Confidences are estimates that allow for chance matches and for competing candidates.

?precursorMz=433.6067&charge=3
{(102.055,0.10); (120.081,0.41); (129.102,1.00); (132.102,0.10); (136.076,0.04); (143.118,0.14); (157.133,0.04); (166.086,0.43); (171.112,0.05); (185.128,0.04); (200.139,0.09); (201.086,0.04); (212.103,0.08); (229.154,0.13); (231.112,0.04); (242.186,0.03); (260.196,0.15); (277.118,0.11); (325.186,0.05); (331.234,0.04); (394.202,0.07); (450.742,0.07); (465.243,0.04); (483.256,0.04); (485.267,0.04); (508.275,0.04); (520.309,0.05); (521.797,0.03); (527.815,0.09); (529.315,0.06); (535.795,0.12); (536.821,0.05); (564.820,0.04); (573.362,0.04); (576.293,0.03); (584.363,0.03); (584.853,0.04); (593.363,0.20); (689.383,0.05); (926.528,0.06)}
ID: IKENLKEIAKL 99%
Modifications: none
Theoretical neutral mass: 1297.7969 Da
Mass error: +1.0 ppm
Share of listed intensity explained: 21%
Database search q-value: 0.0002
Source protein: Methylmalonate-semialdehyde/malonate-semialdehyde dehydrogenase [acylating], mitochondrial (ALDH6A1, Q02252)
Organism: Homo sapiens
Peak assignments:
y1	132.102
y2	260.196
y3	331.234
y5	573.362
y9++	529.315
y10++	593.363
b2	242.186
b4	485.267
b9++	520.309
b10++	584.363
y10-NH3++	584.853
immonium E	102.055

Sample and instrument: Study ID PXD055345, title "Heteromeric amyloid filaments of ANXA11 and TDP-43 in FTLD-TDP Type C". The specimen is from Homo sapiens. Experimental condition: material: prefrontal cortex, sarkosyl-insoluble filament extract; clinical group: FTLD-TDP type C; extract: sarkosyl-insoluble, chymotrypsin digest; fraction: 1. The peptides result from digestion with chymotrypsin. Fragment spectra were generated by HCD and measured on Q Exactive Plus.